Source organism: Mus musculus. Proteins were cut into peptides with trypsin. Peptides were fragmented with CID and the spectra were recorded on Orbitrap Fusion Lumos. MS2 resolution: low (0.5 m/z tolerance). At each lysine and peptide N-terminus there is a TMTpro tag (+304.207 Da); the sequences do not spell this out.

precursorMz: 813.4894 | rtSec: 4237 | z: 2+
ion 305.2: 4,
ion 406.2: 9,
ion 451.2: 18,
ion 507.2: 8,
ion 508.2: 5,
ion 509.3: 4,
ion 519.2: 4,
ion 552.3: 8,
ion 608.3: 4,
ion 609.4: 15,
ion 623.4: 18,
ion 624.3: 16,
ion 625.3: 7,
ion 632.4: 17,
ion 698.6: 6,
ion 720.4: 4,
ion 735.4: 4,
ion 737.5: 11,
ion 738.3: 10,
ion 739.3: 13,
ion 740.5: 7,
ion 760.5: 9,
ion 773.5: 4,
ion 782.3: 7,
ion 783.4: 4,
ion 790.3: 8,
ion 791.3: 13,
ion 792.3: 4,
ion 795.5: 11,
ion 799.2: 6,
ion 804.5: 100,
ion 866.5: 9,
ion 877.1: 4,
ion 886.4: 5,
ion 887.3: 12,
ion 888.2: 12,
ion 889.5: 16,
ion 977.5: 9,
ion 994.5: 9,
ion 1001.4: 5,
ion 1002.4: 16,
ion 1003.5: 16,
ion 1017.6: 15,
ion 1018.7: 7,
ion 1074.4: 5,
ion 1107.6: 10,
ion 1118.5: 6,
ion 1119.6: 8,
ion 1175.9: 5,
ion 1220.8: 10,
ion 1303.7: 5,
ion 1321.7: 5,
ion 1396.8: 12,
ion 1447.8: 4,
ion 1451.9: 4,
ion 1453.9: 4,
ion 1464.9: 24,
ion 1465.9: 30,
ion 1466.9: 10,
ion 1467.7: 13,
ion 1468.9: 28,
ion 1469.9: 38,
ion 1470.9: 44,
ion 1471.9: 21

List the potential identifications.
{"TLLQEQGTK": "secure"}

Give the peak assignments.
406.2 b1, 451.2 y1, 519.2 b2, 552.3 y2, 609.4 y3, 632.4 b3, 720.4 y4-NH3, 737.5 y4, 760.5 b4, 804.5 precursor-H2O^2, 866.5 y5, 889.5 b5, 977.5 y6-NH3, 994.5 y6, 1017.6 b6, 1018.7 b6 13C, 1107.6 y7, 1220.8 y8